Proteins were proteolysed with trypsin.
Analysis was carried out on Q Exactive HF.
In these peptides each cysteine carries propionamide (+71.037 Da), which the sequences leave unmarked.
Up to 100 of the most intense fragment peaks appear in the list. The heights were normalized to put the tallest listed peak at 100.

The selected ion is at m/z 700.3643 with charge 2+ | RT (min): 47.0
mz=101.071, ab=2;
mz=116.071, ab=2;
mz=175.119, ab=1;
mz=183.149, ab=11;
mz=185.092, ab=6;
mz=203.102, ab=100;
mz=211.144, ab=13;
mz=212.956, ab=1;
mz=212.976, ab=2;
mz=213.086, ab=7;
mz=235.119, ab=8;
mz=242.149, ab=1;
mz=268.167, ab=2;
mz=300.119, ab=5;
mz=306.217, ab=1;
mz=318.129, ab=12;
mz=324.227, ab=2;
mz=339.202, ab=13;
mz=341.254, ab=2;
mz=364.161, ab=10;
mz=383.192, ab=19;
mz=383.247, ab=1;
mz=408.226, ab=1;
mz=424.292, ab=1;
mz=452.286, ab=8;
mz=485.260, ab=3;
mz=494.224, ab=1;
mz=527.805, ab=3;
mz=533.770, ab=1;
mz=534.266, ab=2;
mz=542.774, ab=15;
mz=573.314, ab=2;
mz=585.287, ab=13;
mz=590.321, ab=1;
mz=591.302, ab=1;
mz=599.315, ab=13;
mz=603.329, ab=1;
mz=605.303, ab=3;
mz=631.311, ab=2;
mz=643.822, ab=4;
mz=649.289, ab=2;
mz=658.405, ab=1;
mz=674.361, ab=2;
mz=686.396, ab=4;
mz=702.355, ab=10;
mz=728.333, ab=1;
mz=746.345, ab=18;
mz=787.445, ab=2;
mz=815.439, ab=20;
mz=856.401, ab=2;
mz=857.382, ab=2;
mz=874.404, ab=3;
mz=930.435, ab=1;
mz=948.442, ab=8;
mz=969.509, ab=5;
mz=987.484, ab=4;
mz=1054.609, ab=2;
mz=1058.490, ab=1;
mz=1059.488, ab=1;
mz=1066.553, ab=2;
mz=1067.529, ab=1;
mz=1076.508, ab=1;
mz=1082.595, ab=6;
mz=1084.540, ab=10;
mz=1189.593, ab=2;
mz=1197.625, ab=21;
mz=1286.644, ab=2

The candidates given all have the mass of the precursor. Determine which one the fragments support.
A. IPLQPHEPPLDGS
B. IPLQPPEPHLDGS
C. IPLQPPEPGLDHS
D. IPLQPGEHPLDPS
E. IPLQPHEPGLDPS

The answer is E, IPLQPHEPGLDPS. Ion matches (b and y): 12 for A, 8 for B, 8 for C, 15 for D and 19 for E.

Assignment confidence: 0.99
Annotation: 203.102 = y2 | 1197.625 = b11 | 815.439 = b7 | 383.192 = int(PGLD) | 585.287 = y6 | 211.144 = b2 | 599.315 = b11 2+ | 339.202 = int(PLQ) | 318.129 = y3 | 183.149 = a2 | 702.355 = int(PLQPHE) | 364.161 = int(PHE) | 948.442 = y9 | 452.286 = b4 | 235.119 = int(PH) | 213.086 = int(DP) | 185.092 = y2-H2O | 1082.595 = b10 | 969.509 = b9 | 300.119 = y3-H2O | 643.822 = y12 2+ | 686.396 = b6 | 485.260 = b9 2+ | 324.227 = b3 | 573.314 = int(PLQPH) | 1189.593 = y11 | 787.445 = a7 | 1286.644 = y12 | 1054.609 = a10 | 101.071 = imm(Q) | 268.167 = int(PGL) | 408.226 = b7 2+ | 242.149 = int(LQ) | 424.292 = a4 | 306.217 = b3-H2O | 1059.488 = y10-H2O isotope | 658.405 = a6 | 1076.508 = y10 | 930.435 = y9-H2O | 1058.490 = y10-H2O